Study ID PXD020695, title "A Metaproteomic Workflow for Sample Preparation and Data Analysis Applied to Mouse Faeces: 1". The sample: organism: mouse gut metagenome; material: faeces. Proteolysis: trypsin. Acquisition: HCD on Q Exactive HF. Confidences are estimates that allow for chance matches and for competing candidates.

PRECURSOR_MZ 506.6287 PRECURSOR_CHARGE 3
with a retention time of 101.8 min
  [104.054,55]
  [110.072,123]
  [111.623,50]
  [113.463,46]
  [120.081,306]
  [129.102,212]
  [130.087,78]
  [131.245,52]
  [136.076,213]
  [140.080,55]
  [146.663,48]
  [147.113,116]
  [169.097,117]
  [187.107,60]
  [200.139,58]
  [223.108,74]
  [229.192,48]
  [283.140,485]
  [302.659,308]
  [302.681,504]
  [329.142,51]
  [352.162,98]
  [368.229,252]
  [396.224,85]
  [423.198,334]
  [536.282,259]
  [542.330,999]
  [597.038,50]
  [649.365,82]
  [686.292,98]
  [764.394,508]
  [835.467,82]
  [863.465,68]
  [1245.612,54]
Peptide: DVHALLDVLPANIK (99%)
Modifications: none; Calculated mass: 1516.8613 Da; Matched intensity: 61%; Cleavages seen: 8 of 13; Observed mass: 1516.864 Da; Stretches of unproven order: D1-H3, P10-I13
Fragment ions:
  [104.054,55] [n/a]
  [110.072,123] [Imm-H]
  [111.623,50] [n/a]
  [113.463,46] [n/a]
  [120.081,306] [n/a]
  [129.102,212] [y1-H2O]
  [130.087,78] [y1-NH3]
  [131.245,52] [n/a]
  [136.076,213] [n/a]
  [140.080,55] [n/a]
  [146.663,48] [n/a]
  [147.113,116] [y1]
  [169.097,117] [int. PA]
  [187.107,60] [a2]
  [200.139,58] [n/a]
  [223.108,74] [n/a]
  [229.192,48] [n/a]
  [283.140,485] [int. PAN]
  [302.659,308] [n/a]
  [302.681,504] [n/a]
  [329.142,51] [n/a]
  [352.162,98] [b3]
  [368.229,252] [n/a]
  [396.224,85] [int. LPAN]
  [423.198,334] [b4]
  [536.282,259] [b5]
  [542.330,999] [y5]
  [597.038,50] [n/a]
  [649.365,82] [b6]
  [686.292,98] [n/a]
  [764.394,508] [b7]
  [835.467,82] [a8]
  [863.465,68] [b8]
  [1245.612,54] [n/a]